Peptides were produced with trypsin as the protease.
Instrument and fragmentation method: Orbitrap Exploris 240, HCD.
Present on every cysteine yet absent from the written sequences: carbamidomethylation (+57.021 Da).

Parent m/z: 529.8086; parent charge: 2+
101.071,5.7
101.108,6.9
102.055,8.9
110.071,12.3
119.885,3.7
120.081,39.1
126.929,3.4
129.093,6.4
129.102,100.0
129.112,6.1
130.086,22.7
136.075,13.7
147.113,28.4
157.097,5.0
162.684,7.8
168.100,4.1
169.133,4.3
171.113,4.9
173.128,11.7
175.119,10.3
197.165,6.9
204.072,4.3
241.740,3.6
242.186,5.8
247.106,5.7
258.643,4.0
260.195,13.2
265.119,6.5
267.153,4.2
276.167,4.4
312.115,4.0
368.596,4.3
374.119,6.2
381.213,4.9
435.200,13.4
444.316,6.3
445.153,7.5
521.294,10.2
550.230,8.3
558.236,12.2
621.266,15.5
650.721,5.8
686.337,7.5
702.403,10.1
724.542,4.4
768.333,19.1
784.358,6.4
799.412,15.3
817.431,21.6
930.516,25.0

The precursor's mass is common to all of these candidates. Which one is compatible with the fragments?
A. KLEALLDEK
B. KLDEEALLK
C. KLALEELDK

B
The b and y ions that match come to 4 for A, 9 for B and 4 for C.

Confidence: near certain
Marked peaks: {"a1": 101.108, "immonium E": 102.055, "y1-H2O": 129.102, "y1-NH3": 130.086, "y1": 147.113, "b2": 242.186, "y2": 260.195, "internal-DEE": 374.119, "y4": 444.316, "internal-DEEA": 445.153, "precursor-NH3 2+": 521.294, "b6": 686.337, "y6": 702.403, "b7": 799.412, "y7": 817.431, "y8": 930.516}